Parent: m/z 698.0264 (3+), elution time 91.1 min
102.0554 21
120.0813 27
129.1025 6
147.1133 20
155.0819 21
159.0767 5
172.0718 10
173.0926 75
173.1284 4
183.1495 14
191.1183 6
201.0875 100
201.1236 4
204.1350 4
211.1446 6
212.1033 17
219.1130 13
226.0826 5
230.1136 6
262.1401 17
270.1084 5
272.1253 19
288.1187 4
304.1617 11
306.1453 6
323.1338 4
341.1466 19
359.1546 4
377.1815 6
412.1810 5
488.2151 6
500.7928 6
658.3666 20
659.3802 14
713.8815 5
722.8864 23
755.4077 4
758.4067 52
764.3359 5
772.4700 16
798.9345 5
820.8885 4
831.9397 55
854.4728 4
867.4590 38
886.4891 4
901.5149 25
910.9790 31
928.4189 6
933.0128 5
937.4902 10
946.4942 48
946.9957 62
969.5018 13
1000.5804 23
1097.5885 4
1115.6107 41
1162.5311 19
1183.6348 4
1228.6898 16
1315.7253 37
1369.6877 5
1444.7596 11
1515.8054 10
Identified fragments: 147.1133 y1 +K, 262.1401 y2 +D, 659.3802 y5 +RQI, 772.4700 y6 +L, 901.5149 y7 +E, 1000.5804 y8 +V, 500.7928 y8^2, 1115.6107 y9 +D, 1228.6898 y10 +I, 1315.7253 y11 +S, 658.3666 y11^2, 1444.7596 y12 +E, 722.8864 y12^2, 1515.8054 y13 +A, 758.4067 y13^2, 831.9397 y14^2 +F, 867.4590 y15^2 +A, 910.9790 y16^2 +S, 946.4942 y17^2 +A, 201.0875 b2 +AE, 272.1253 b3 +A, 359.1546 b4 +S, 129.1025 y1-18, 1097.5885 y9-18, 713.8815 y12-18^2, 937.4902 y17-18^2, 341.1466 b4-18, 412.1810 b5-18, 173.0926 a2, 159.0767 internal AS, 173.1284 internal SI-28, 191.1183 internal AF-28, 201.1236 internal SI, 212.1033 internal ASA-18, 219.1130 internal AF, 230.1136 internal ASA, 270.1084 internal EAS-18, 288.1187 internal EAS, 306.1453 internal SAF, 377.1815 internal ASAF, 102.0554 immonium E, 120.0813 immonium F, 946.9957 y17^2+i
Potential peptides:
1) AEASAFAESIDVELRQIDK	99%
Mods: none; Elemental formula: C90H146N24O33; Calculated mass: 2091.0484 Da; Share of listed intensity explained: 86%; Backbone bonds with an ion: 15 of 18; Source protein: Periplakin (PPL, O60437); Location: 1366-1384; Organism: Homo sapiens

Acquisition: Source organism: Homo sapiens. Digested with trypsin. Spectra were acquired by HCD fragmentation.